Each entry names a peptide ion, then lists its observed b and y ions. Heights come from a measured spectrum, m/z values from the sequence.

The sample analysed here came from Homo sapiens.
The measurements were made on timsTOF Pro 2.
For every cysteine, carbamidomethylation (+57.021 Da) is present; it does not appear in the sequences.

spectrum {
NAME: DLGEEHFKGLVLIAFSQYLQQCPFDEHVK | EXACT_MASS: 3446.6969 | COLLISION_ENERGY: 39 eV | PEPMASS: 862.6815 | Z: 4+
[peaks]
  436.219 (I=94) y7++
  512.283 (I=24) y4
  516.234 (I=100) y8++
  580.264 (I=89) y9++
  613.314 (I=66) b11++
  627.310 (I=50) y5
  644.293 (I=80) y10++
  669.856 (I=69) b12++
  681.284 (I=62) b6
  700.835 (I=65) y11++
  726.398 (I=75) b13++
  761.917 (I=11) b14++
  782.367 (I=37) y12++
  835.451 (I=68) b15++
  846.396 (I=74) y13++
  871.431 (I=90) y7
  878.967 (I=83) b16++
  889.912 (I=76) y14++
  942.996 (I=49) b17++
  956.447 (I=24) b8
  963.446 (I=70) y15++
  998.965 (I=65) y16++
  1024.528 (I=50) b18++
  1031.462 (I=61) y8
  1055.507 (I=75) y17++
  1081.070 (I=44) b19++
  1112.049 (I=76) y18++
  1145.099 (I=63) b20++
  1159.520 (I=76) y9
  1287.579 (I=30) y10
  1338.705 (I=50) b12
  1400.663 (I=27) y11
  1451.789 (I=47) b13
}

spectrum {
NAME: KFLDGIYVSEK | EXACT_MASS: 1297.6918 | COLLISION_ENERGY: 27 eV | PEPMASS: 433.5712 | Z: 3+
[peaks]
  363.187 (I=22) y3
  389.255 (I=37) b3
  462.256 (I=21) y4
  504.282 (I=28) b4
  561.303 (I=63) b5
  625.319 (I=100) y5
  674.387 (I=44) b6
  837.451 (I=19) b7
  910.452 (I=16) y8
}

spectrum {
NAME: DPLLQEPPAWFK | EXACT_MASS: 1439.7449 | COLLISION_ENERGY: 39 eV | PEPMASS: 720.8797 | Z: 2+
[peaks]
  326.171 (I=74) b3
  439.255 (I=25) b4
  480.261 (I=22) y3
  567.314 (I=38) b5
  648.350 (I=29) y5
  696.356 (I=27) b6
  745.403 (I=100) y6
  874.446 (I=38) y7
  1002.504 (I=79) y8
  1115.588 (I=27) y9
}